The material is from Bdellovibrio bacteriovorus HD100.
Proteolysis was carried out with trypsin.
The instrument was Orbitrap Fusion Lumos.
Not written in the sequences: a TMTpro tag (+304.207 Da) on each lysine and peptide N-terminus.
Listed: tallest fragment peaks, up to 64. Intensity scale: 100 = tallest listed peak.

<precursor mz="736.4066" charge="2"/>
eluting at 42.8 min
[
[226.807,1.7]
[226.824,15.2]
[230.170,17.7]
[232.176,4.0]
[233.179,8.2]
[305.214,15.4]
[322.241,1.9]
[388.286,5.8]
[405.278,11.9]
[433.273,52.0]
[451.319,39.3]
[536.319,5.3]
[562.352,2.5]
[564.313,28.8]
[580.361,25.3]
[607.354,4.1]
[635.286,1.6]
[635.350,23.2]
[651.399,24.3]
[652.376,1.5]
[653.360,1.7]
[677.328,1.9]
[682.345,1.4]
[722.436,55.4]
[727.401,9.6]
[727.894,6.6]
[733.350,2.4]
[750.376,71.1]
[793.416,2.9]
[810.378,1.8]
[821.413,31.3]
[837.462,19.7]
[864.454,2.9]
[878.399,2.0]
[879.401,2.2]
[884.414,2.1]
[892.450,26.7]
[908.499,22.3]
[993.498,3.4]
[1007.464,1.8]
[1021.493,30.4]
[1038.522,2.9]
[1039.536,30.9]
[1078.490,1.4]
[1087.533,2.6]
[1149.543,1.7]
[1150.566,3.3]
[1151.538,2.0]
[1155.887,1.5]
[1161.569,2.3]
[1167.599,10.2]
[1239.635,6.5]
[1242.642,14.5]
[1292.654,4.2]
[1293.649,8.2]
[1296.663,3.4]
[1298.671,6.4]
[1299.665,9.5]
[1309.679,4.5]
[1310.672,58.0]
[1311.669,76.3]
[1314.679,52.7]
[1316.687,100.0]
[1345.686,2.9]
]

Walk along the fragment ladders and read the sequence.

The neutral mass of the precursor (m/z 736.4066, 2+) is 1470.799 Da.

y series (read from the C-terminus; start 19.018, water plus a proton):
y1 451.319: +432.301 = K(+304.21)
y2 580.361: +129.042 = E
y3 651.399: +71.038 = A
y4 722.436: +71.037 = A
y5 837.462: +115.026 = D
y6 908.499: +71.037 = A
y7 1039.536: +131.037 = M
Subtracting the last y ion from MH+: 432.27 = Q with the terminal +304.21

b series read N-terminus first; origin at a proton (1.007):
b1 433.273: +432.266 = Q with the terminal +304.21
b2 564.313: +131.040 = M
b3 635.350: +71.037 = A
b4 750.376: +115.026 = D
b5 821.413: +71.037 = A
b6 892.450: +71.037 = A
b7 1021.493: +129.043 = E
From the last b ion to the whole peptide (MH+ - H2O): 432.30 = K(+304.21)

So the match is QMADAAEK, and its mass works out to 1470.800 Da.

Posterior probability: 0.99
Labelled peaks:
451.32,y1+
580.36,y2+
651.40,y3+
722.44,y4+
837.46,y5+
908.50,y6+
1039.54,y7+
433.27,b1+
564.31,b2+
635.35,b3+
750.38,b4+
821.41,b5+
892.45,b6+
1021.49,b7+
562.35,y2-H2O+
733.35,b4-NH3+
405.28,a1+
536.32,a2+
607.35,a3+
793.42,a5+
864.45,a6+
993.50,a7+
727.40,precursor-H2O++
727.89,precursor-NH3++
305.21,whole tag